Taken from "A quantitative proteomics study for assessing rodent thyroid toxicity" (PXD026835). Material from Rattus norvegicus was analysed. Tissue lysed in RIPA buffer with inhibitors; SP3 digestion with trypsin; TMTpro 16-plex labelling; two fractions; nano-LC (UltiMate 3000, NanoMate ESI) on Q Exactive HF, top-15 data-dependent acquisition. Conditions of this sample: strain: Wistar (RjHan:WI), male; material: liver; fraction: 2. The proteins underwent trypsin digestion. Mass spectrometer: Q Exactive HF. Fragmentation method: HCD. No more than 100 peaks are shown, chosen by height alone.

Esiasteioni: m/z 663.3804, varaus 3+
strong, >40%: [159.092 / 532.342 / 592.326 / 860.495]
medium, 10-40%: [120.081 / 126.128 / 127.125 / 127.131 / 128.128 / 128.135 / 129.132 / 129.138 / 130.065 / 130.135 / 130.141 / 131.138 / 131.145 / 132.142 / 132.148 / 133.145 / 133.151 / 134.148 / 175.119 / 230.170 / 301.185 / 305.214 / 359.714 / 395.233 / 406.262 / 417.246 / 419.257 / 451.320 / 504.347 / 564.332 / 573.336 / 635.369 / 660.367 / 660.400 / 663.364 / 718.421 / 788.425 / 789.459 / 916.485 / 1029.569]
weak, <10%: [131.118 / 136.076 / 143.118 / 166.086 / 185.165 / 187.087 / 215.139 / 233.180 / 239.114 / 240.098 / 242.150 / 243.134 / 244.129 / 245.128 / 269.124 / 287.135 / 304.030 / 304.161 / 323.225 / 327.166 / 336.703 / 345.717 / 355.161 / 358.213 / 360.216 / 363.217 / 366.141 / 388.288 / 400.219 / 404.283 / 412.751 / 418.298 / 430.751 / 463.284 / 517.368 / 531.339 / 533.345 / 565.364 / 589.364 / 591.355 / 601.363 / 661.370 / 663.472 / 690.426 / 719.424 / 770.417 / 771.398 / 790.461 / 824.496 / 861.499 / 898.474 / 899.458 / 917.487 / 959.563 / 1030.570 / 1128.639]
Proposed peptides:
  (tmtpro)-NLWAAVLQQSGVLER: confident
Modified residues: a TMTpro tag on the N-terminus
Theoretical neutral mass: 1987.1175 Da
Precursor mass error: +0.9 ppm
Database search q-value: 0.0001
Protein's organism: Rattus norvegicus
Identified fragments: 532.342 (b2) | 860.495 (b5) | 159.092 (imm(W)) | 128.135 (reporter) | 129.132 (reporter) | 789.459 (b4) | 130.141 (reporter) | 419.257 (b1) | 130.135 (reporter) | 129.138 (reporter) | 132.148 (reporter) | 175.119 (y1) | 133.151 (reporter) | 718.421 (b3) | 134.148 (reporter) | 128.128 (reporter) | 660.367 (y6) | 133.145 (reporter) | 127.131 (reporter) | 126.128 (reporter) | 916.485 (y8) | 131.138 (reporter) | 788.425 (y7) | 1029.569 (y9) | 132.142 (reporter) | 131.145 (reporter) | 127.125 (reporter) | 573.336 (y5) | 305.214 (intact tag) | 504.347 (a2) | 417.246 (y3) | 899.458 (y8-17) | 242.150 (int LQ) | 959.563 (b6) | 861.499 (b5 iso1) | 690.426 (a3) | 790.461 (b4 iso1) | 771.398 (y7-17) | 304.161 (y2) | 533.345 (b2 iso1) | 770.417 (y7-18) | 244.129 (int SGV) | 287.135 (y2-17) | 243.134 (int LE) | 1030.570 (y9 iso1) | 400.219 (y3-17) | 719.424 (b3 iso1) | 917.487 (y8 iso1) | 898.474 (y8-18) | 1128.639 (y10) | 661.370 (y6 iso1) | 215.139 (int LE-28)